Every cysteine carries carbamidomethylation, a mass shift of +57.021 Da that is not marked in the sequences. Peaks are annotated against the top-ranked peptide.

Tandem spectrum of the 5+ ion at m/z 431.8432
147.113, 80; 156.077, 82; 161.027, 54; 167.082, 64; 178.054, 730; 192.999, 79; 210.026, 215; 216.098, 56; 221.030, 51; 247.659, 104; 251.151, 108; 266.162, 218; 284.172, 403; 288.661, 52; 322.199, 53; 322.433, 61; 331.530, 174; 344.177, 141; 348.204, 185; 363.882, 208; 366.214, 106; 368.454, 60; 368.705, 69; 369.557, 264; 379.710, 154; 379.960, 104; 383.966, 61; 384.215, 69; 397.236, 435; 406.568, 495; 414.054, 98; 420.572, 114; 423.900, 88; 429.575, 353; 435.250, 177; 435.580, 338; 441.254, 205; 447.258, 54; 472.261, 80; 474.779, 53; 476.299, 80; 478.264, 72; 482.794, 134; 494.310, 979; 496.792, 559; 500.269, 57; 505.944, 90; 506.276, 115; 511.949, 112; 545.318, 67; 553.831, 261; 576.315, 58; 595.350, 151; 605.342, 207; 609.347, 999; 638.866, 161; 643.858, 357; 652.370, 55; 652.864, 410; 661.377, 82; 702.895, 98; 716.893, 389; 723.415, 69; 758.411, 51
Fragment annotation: 147.11 y1 | 216.10 internal QS | 247.66 y4++ | 251.15 b2 | 266.16 y2-H2O | 284.17 y2 | 331.53 b8+++ | 348.20 internal PLH | 363.88 b9+++ | 406.57 b10+++ | 435.58 b11+++ | 447.26 b7++ | 476.30 y4-H2O | 478.26 b12+++ | 494.31 y4 | 496.79 b8++ | 511.95 b13+++ | 545.32 b9++ | 605.34 y5-NH3 | 609.35 b10++ | 643.86 b11-H2O++ | 652.86 b11++ | 716.89 b12++ | 723.42 y6 | 758.41 b13-H2O++
Rank 1: HLRQTRTVPQSQTQPLHK
Estimated confidence: 0.99
Modified residues: none; Calculated monoisotopic mass: 2154.1770 Da; Error: +1.2 ppm; Matched intensity: 56%; Protein: RNA-binding protein 33 (RBM33, Q96EV2); Species: Homo sapiens; Precursor neutral mass: 2154.180 Da

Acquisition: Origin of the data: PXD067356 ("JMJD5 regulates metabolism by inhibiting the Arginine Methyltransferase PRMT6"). Organisms in this study: Homo sapiens and Mus musculus. Experimental condition: genotype: JMJD5 wild type. The proteins had been digested by trypsin. MS/MS on Orbitrap Fusion Lumos, fragmentation by HCD.